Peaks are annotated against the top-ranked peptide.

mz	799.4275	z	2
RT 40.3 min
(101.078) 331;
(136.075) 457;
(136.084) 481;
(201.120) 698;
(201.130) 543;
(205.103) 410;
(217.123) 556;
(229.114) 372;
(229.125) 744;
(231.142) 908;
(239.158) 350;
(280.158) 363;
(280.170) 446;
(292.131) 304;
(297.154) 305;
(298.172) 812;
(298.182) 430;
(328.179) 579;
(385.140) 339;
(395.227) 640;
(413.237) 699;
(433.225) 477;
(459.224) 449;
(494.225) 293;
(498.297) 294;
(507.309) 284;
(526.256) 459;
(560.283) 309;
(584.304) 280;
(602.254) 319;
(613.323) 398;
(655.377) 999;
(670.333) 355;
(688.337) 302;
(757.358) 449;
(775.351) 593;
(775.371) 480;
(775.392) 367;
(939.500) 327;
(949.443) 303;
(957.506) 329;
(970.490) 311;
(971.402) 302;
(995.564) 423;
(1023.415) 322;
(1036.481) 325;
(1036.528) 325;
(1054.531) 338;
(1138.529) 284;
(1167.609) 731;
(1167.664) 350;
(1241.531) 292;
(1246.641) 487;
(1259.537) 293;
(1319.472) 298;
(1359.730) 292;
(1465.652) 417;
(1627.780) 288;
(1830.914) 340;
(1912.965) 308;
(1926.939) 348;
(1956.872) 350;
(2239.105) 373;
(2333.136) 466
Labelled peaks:
298.172  y3-H2O
1167.609  b11-H2O
413.237  y4
201.120  a2
395.227  y4-H2O
775.371  b7
459.224  b4
757.358  b7-H2O
229.114  b2
670.333  b6-H2O
1054.531  b10-H2O
560.283  b5
688.337  b6
Suggested sequence: DIVMTQSPLSLPVTP [fairly high, 90%]
Formula: C71H120N16O23S
Intensity explained: 24%
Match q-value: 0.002
Protein: Immunoglobulin kappa variable 2D-28 (IGKV2D-28, P01615)
Protein's organism: Homo sapiens
Order not fixed by the main ion series: D1-I2, V3-M4, P8-L11, P12-P15

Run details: Species sampled: Homo sapiens. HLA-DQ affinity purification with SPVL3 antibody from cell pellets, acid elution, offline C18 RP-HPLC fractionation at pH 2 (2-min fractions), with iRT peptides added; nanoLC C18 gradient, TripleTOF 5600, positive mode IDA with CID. Experimental condition: run type: fraction series; strain: IHW09093; material: HLA-homozygous B lymphoblastoid cells; medium: RPMI with 15% fetal bovine serum and sodium pyruvate; extract: HLA-DQ-bound peptides (SPVL3 antibody affinity eluate); fraction: RP-HPLC fraction 24. These peptides were analyzed without prior protease digestion. Which instrument? TripleTOF 5600.